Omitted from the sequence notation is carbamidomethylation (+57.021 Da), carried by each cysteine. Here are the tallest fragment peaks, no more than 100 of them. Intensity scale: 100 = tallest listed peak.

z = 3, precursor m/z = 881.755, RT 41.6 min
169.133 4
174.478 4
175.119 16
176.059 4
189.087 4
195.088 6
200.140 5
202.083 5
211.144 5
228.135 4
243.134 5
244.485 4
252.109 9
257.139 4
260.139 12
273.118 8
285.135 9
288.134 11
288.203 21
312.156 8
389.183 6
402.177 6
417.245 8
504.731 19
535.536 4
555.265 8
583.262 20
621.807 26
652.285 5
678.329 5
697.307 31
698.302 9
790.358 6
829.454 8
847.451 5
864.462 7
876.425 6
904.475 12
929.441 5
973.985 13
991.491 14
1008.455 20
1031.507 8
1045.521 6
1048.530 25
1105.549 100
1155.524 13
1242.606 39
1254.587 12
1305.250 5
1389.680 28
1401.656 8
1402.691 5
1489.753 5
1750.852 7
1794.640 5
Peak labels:
175.119,y1 +R
288.203,y2 +I
417.245,y3 +E
847.451,y7
904.475,y8 +G
1048.530,y10 +GS
1105.549,y11 +G
1242.606,y12 +H
621.807,y12^2
1389.680,y13 +F
1750.852,y16 +DFV
973.985,y18^2 +PV
288.134,b2 +[+26.0157]-FN
389.183,b3 +T
583.262,b5 +GH
697.307,b6 +N
1008.455,b9 +PVD
504.731,b9^2
1155.524,b10 +F
1254.587,b11 +V
1401.656,b12 +F
1031.507,y10-NH3
260.139,a2
555.265,a5
189.087,internal ST
195.088,internal GH
202.083,internal GGS
243.134,internal LE
252.109,internal HN
257.139,internal FH-CO
273.118,internal NTG
285.135,internal FH
312.156,internal PVD
Putative peptide: [+26.0157]-FNTGHNPVDFVFHGGSGSTLEEIR
Match probability: 85%
Next best: n/a
Modifications: an acetaldehyde adduct on the N-terminus
Theoretical neutral mass: 2642.2514 Da
Explained intensity: 80%
Backbone bonds with an ion: 16 of 23
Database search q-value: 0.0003
Organism: Flavobacterium johnsoniae
Neutral mass: 2642.243 Da

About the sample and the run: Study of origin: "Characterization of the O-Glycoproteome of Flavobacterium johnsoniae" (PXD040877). Origin (species): Flavobacterium johnsoniae UW101. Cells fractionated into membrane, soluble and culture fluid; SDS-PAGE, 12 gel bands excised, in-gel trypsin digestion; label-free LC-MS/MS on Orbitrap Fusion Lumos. The sample: strain: UW101; extract: SDS-PAGE gel bands, trypsin digest. The digest was prepared with trypsin. What were the spectra measured on? Orbitrap Fusion Lumos.